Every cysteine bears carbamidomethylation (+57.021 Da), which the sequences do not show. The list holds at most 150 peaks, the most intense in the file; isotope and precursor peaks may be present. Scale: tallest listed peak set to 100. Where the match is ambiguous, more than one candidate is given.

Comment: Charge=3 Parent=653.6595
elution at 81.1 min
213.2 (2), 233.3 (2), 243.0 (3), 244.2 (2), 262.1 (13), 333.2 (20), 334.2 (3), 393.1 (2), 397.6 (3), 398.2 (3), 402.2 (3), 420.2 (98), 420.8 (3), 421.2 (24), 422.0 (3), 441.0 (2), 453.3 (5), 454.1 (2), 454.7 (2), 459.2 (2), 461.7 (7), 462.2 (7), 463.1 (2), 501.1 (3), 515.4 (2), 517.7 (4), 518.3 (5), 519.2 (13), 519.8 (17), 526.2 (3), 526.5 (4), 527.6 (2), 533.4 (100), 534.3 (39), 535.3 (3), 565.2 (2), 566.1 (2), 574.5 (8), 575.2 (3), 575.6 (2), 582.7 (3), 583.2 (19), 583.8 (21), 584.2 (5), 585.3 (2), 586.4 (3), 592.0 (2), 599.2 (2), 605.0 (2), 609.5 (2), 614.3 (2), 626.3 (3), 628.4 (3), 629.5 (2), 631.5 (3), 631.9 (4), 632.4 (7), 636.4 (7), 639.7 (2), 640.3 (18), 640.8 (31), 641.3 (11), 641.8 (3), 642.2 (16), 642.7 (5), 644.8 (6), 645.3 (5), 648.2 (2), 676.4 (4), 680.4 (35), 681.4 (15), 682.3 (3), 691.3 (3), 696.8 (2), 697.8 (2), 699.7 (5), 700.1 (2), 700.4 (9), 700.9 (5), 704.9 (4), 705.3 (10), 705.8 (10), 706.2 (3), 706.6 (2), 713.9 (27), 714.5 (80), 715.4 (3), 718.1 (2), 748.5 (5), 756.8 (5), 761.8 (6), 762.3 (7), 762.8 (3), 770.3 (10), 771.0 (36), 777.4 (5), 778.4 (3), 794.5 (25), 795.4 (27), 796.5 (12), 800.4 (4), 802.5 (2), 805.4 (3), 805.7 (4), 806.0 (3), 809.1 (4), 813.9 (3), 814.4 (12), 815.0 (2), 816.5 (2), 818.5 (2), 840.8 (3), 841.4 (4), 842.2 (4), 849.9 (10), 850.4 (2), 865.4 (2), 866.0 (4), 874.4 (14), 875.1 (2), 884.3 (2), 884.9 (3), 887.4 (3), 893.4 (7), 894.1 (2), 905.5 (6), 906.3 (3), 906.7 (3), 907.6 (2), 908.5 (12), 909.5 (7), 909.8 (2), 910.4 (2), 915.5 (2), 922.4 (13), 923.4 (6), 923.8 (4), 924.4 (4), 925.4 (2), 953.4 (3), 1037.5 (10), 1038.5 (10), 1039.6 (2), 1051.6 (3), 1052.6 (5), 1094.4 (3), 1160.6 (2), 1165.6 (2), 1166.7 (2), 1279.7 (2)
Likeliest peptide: IVMHQGELEQNFLSASR
Confidence: 0.99
Modifications: none; Formula: C84H135N25O27S; Calculated mass: 1957.9680 Da; Precursor mass error: -5.8 ppm; Explained intensity: 49%; Protein: Pyruvate carboxylase (AB1Y20_000691, A0AB34K658); Protein positions: 215-231; Stretches of unproven order: I1-V2, M3-E7, S16-R17
Fragment ions: 533.4 y5+, 420.2 y4+, 534.3 y5+ isotope, 680.4 y6+, 640.8 b11++, 713.9 b12++, 795.4 b7+, 794.5 y7+, 583.8 b10++, 333.2 y3+, 681.4 y6+ isotope, 874.4 y15++, 262.1 y2+, 519.2 b9++, 922.4 y8+, 814.4 b14++, 796.5 b7+ isotope, 908.5 b8+, 1037.5 b9+, 770.3 b13++, 705.3 b12-NH3++ or b12-H2O++, 849.9 b15++, 909.5 b8+ isotope, 402.2 y4-H2O+, 1051.6 y9+, 213.2 b2+, 1165.6 b10+, 1279.7 b11+

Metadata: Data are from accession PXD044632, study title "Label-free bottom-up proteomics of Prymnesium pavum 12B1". The biological source of the sample is Prymnesium parvum. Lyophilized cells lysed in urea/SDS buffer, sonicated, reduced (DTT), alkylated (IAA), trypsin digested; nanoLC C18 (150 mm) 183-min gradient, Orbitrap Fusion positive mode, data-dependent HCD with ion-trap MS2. Recorded for this sample: strain: 12B1; material: lyophilized cell pellet; extract: tryptic peptides (urea/SDS lysate). Proteolysis: trypsin. Measured on Orbitrap Fusion (CID). The fragment scans are low resolution (about ±0.5 m/z).